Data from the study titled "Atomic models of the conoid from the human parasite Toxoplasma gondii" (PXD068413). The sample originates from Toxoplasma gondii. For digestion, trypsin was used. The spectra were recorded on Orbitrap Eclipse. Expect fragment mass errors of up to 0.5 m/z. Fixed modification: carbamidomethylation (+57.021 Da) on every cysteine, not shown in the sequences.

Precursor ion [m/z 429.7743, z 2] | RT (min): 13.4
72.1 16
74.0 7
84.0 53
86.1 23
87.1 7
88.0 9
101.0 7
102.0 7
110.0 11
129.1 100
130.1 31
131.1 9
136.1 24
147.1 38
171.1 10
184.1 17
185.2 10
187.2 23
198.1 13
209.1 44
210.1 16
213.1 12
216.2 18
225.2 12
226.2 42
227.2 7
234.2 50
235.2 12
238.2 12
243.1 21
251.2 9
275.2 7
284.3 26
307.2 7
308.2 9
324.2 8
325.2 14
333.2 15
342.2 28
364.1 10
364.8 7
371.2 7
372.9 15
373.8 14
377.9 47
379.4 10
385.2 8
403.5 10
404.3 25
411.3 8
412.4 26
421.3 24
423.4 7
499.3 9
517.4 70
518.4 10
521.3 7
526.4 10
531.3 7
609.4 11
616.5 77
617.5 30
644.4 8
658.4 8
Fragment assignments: 147.1 -> y1 +K | 234.2 -> y2 +S | 333.2 -> y3 +V | 404.3 -> y4 +A | 517.4 -> y5 +L | 616.5 -> y6 +V | 372.9 -> y7++ +K | 243.1 -> b2 +NK | 342.2 -> b3 +V | 526.4 -> b5 +LA | 129.1 -> y1-H2O | 216.2 -> y2-H2O | 499.3 -> y5-H2O | 225.2 -> b2-H2O | 226.2 -> b2-NH3 | 324.2 -> b3-H2O | 325.2 -> b3-NH3 | 72.1 -> V immonium | 86.1 -> L/I immonium | 518.4 -> y5 13C | 617.5 -> y6 13C
Candidate sequences:
1) NKVLAVSK, very strong
From protein: 60S ribosomal protein L18a (RPL18A, A0A125YSP5) | Protein positions: 40-47 | Protein's organism: Toxoplasma gondii | Order not shown by the fragments: none